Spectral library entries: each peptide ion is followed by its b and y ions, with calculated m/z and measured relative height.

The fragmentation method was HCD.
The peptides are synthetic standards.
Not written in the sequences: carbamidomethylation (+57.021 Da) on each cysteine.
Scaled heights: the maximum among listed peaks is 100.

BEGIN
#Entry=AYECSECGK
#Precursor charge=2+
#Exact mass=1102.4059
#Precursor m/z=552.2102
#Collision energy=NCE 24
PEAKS
[869.31,100] "y7"
[740.27,54] "y6"
[580.24,30] "y5"
[516.69,15] "y8^2"
[435.16,13] "y7^2"
[364.16,26] "y3"
[235.11,54] "b2"
END

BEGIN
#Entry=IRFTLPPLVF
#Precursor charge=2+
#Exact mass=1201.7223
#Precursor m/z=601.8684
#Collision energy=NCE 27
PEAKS
[1037.65,24] "b9"
[938.58,100] "b8"
[631.39,56] "b5"
[572.34,35] "y5"
[519.33,15] "b9^2"
[469.79,30] "b8^2"
[413.25,29] "b7^2"
[364.73,33] "b6^2"
[265.15,27] "y2"
[166.09,88] "y1"
END

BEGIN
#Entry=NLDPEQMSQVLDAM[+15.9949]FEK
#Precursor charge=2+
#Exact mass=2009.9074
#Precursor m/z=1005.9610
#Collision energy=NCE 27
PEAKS
[1783.79,3] "y15"
[1668.76,16] "y14"
[1571.71,3] "y13"
[1442.67,8] "y12"
[1314.61,19] "y11"
[1255.60,1] "b11"
[1183.57,32] "y10"
[1142.51,4] "b10"
[1096.53,8] "y9"
[1043.45,3] "b9"
[968.48,15] "y8"
[948.94,1] "y16^2"
[915.39,6] "b8"
[892.40,20] "y15^2"
[869.41,21] "y7"
[834.88,100] "y14^2"
[828.36,11] "b7"
[786.36,1] "y13^2"
[756.32,16] "y6"
[721.84,2] "y12^2"
[697.32,6] "b6"
[641.30,12] "y5"
[570.26,5] "y4"
[569.26,1] "b5"
[440.21,1] "b4"
[423.22,7] "y3"
[343.16,11] "b3"
[276.16,1] "y2"
[228.13,25] "b2"
[147.11,3] "y1"
END

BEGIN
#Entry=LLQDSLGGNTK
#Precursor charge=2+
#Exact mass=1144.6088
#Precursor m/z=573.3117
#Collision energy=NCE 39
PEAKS
[1032.53,8] "y10"
[919.45,19] "y9"
[791.39,45] "y8"
[676.36,47] "y7"
[589.33,28] "y6"
[476.25,100] "y5"
[419.22,20] "y4"
[362.20,17] "y3"
[355.23,1] "b3"
[248.16,32] "y2"
[227.18,22] "b2"
[147.11,18] "y1"
END

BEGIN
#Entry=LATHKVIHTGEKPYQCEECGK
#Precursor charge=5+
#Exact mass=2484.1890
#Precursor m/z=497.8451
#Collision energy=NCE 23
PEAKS
[793.33,11] "y13^2"
[782.28,37] "y6"
[742.81,29] "y12^2"
[708.02,14] "b18^3"
[688.33,18] "y17^3"
[665.00,38] "b17^3"
[645.63,15] "y16^3"
[621.99,71] "b16^3"
[568.65,19] "b15^3"
[529.23,33] "y13^3"
[493.21,100] "y4"
[450.77,42] "b8^2"
[391.64,8] "y6^2"
[364.16,73] "y3"
[334.53,7] "b9^3"
[212.12,7] "b4^2"
[204.13,19] "y2"
[185.13,25] "b2"
[147.11,11] "y1"
END

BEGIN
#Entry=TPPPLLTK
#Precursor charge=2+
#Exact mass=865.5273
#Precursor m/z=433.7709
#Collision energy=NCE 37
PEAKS
[668.43,53] "y6"
[571.38,23] "y5"
[474.33,5] "y4"
[383.25,5] "y7^2"
[361.24,9] "y3"
[334.72,12] "y6^2"
[248.16,7] "y2"
[199.11,13] "b2"
[147.11,100] "y1"
END

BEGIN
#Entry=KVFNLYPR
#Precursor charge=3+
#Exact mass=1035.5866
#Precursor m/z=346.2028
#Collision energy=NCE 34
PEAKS
[602.37,5] "b5"
[548.32,2] "y4"
[489.28,5] "b4"
[435.24,15] "y3"
[375.24,4] "b3"
[272.17,100] "y2"
[245.14,1] "b4^2"
[228.17,3] "b2"
[218.12,1] "y3^2"
[175.12,59] "y1"
[136.59,4] "y2^2"
END

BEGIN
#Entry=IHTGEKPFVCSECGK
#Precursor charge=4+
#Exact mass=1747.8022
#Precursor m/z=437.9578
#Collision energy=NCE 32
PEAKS
[740.27,20] "y6"
[666.36,12] "b6"
[585.29,7] "b10^2"
[580.24,86] "y5"
[538.26,18] "b5"
[505.28,27] "b9^2"
[493.21,24] "y4"
[455.74,42] "b8^2"
[364.16,100] "y3"
[352.20,22] "b3"
[251.15,100] "b2"
[204.13,48] "y2"
[147.11,60] "y1"
END

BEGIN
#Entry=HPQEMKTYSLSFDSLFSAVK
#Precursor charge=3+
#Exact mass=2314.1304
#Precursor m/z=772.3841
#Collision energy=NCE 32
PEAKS
[1564.79,8] "y14"
[1463.74,8] "y13"
[1300.68,29] "y12"
[1213.65,32] "y11"
[1100.56,100] "y10"
[1089.54,17] "y19^2"
[1041.02,8] "y18^2"
[1013.53,60] "y9"
[882.92,7] "b15^2"
[866.46,53] "y8"
[826.37,13] "b14^2"
[782.86,8] "b13^2"
[751.43,30] "y7"
[664.40,7] "y6"
[623.26,21] "b5"
[551.75,5] "b9^2"
[551.32,35] "y5"
[508.24,5] "b8^2"
[492.22,8] "b4"
[426.71,8] "b7^2"
[404.25,31] "y4"
[317.22,10] "y3"
[246.18,12] "y2"
[235.12,51] "b2"
[147.11,29] "y1"
END

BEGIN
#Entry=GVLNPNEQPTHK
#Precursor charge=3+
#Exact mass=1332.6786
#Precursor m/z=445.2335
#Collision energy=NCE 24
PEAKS
[1064.51,1] "y9"
[950.47,17] "y8"
[853.42,3] "y7"
[739.37,3] "y6"
[724.36,1] "b7"
[610.33,2] "y5"
[594.29,1] "b11^2"
[589.30,35] "y10^2"
[532.76,29] "y9^2"
[482.27,11] "y4"
[475.74,100] "y8^2"
[427.21,2] "y7^2"
[385.22,1] "y3"
[384.22,2] "b4"
[370.19,1] "y6^2"
[305.67,1] "y5^2"
[284.17,1] "y2"
[270.18,4] "b3"
[241.64,1] "y4^2"
[157.10,13] "b2"
[147.11,2] "y1"
END

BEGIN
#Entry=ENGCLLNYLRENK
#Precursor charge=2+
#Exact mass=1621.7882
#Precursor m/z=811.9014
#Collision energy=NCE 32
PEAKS
[1379.71,12] "y11"
[1162.66,42] "y9"
[1049.57,83] "y8"
[936.49,87] "y7"
[822.45,36] "y6"
[747.38,100] "y12^2"
[690.36,21] "y11^2"
[661.85,11] "y10^2"
[659.38,28] "y5"
[546.30,27] "y4"
[461.14,8] "b4"
[261.16,14] "y2"
[147.11,15] "y1"
END